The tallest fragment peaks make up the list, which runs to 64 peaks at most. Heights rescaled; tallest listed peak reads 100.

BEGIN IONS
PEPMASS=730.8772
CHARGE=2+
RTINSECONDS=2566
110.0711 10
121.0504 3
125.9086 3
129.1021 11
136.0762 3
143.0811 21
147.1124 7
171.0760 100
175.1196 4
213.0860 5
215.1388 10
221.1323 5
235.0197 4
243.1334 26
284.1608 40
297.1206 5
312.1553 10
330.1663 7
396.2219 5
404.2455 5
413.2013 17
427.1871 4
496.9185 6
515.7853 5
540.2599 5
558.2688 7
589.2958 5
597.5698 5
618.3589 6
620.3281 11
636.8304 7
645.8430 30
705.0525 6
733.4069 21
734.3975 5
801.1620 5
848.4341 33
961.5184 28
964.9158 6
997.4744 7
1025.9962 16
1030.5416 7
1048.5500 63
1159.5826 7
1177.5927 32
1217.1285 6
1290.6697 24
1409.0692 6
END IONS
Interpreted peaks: 147.11 (y1+); 404.25 (y3+); 620.33 (y5+); 733.41 (y6+); 848.43 (y7+); 961.52 (y8+); 1048.55 (y9+); 1177.59 (y10+); 589.30 (y10++); 1290.67 (y11+); 645.84 (y11++); 171.08 (b1+); 284.16 (b2+); 413.20 (b3+); 129.10 (y1-H2O+); 1030.54 (y9-H2O+); 1159.58 (y10-H2O+); 636.83 (y11-H2O++); 143.08 (a1+); 215.14 (LT internal); 243.13 (LE internal); 312.16 (LES-H2O internal); 330.17 (LES internal)
Proposed peptides:
* (ac)-QLESLDLTDEKK (confident)
PTMs: acetylation on the N-terminus
Formula: C62H105N15O25
Bond coverage: 9 of 11
Measured neutral mass: 1459.740 Da

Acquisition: The sample originates from Homo sapiens. Protein cleavage by trypsin. Tandem mass spectra were obtained by HCD.